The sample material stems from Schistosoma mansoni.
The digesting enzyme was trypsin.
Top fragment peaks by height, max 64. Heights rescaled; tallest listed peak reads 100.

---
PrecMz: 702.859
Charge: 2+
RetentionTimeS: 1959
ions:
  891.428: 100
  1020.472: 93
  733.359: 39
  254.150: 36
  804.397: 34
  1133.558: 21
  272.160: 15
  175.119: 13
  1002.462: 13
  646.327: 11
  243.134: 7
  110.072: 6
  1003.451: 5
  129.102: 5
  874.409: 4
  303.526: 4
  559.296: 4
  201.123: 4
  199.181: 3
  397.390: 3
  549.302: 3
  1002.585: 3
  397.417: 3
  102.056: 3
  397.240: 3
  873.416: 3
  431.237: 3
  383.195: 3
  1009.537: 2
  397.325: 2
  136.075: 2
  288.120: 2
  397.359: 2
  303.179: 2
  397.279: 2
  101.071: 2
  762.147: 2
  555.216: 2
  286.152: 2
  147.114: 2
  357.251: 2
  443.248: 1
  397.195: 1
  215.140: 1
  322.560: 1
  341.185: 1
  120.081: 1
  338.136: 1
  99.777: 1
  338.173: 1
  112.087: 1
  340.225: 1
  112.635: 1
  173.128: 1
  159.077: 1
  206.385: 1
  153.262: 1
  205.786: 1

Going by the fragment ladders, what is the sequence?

The neutral mass calculated from the precursor m/z 702.859 and charge 2+ is 1403.703 Da.

y fragments, read from the C-terminus, starting with one water and one proton (19.018):
y1 175.119: +156.101 = R
y2 303.179: +128.060 = Q
y3 431.237: +128.058 = Q
y4 559.296: +128.059 = Q
y5 646.327: +87.031 = S
y6 733.359: +87.032 = S
y7 804.397: +71.038 = A
y8 891.428: +87.031 = S
y9 1020.472: +129.044 = E
y10 1133.558: +113.086 = L/I
Spacing between the final y ion and MH+: 271.15 = an unread stretch

The b ladder begins at 1.007 (a proton) and is read from the N-terminus:
b2 159.077: +158.070 = a gap that fits A + S, or G + T (order open)
b3 272.160: +113.083 = L/I

Result: [158.070 Da]LLESASSQQQR, incomplete where a mass is shown. Leu and Ile weigh the same, so both are written L.

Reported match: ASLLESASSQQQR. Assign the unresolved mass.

158.070: AS, 158.069 by calculation
Its calculated mass is 1403.700 Da, and the precursor gives 1403.703.

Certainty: near certain, 99%
Peak labels: 891.43 -> y8, 1020.47 -> y9, 733.36 -> y6, 254.15 -> b3-H2O, 804.40 -> y7, 1133.56 -> y10, 272.16 -> b3, 175.12 -> y1, 1002.46 -> y9-H2O, 646.33 -> y5, 243.13 -> internal-LE, 1003.45 -> y9-NH3, 874.41 -> y8-NH3, 559.30 -> y4, 201.12 -> internal-SL, 102.06 -> immonium E, 873.42 -> y8-H2O, 431.24 -> y3, 288.12 -> internal-ESA, 303.18 -> y2, 101.07 -> immonium Q, 286.15 -> y2-NH3, 443.25 -> internal-SLLE, 215.14 -> internal-LE-CO, 112.09 -> immonium R-NH3, 173.13 -> internal-SL-CO, 159.08 -> b2